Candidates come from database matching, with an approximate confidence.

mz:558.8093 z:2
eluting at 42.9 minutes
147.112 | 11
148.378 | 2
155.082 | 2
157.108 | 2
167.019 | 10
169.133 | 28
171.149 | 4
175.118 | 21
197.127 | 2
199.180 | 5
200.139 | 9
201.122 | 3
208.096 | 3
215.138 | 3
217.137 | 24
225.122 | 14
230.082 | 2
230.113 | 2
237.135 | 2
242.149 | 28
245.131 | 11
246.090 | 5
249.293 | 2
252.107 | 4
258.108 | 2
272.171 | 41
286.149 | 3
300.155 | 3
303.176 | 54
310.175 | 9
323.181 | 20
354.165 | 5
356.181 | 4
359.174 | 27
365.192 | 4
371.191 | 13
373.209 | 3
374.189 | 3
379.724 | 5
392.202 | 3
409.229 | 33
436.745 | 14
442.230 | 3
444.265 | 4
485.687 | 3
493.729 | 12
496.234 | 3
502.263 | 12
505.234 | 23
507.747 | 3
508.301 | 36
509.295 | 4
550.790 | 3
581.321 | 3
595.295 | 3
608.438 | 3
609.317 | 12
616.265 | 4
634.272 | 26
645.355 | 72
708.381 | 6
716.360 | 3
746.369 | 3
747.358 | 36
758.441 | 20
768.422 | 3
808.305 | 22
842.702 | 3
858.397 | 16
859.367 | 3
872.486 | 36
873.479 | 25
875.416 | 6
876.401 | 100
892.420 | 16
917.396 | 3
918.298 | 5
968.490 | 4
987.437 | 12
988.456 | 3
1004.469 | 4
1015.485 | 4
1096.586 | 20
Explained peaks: 175.118: y1+ +R, 272.171: y2+ +P, 409.229: y3+ +H, 508.301: y4+ +V, 645.355: y5+ +H, 323.181: y5++, 758.441: y6+ +I, 379.724: y6++, 872.486: y7+ +N, 436.745: y7++, 502.263: y8++ +M, 245.131: b2+ +LM, 359.174: b3+ +N, 609.317: b5+ +IH, 708.381: b6+ +V, 157.108: y1-H2O+, 392.202: y3-NH3+, 217.137: a2+, 581.321: a5+, 365.192: internal NIH, 496.234: internal MNIH
Sequences that fit:
  LMNIHVHPR (0.99)
PTMs: none | Elemental formula: C49H81N17O11S | Explained intensity: 39% | Bonds covered: 8 of 8 | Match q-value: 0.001 | Species: Rattus norvegicus | Neutral mass: 1115.604 Da | Order taken from the database: none

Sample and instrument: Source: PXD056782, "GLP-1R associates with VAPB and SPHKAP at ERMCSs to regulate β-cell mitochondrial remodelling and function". Biological source: Rattus norvegicus. Digestion of the proteins employed trypsin. Mass spectrometer: Q Exactive. Fragmentation method: HCD.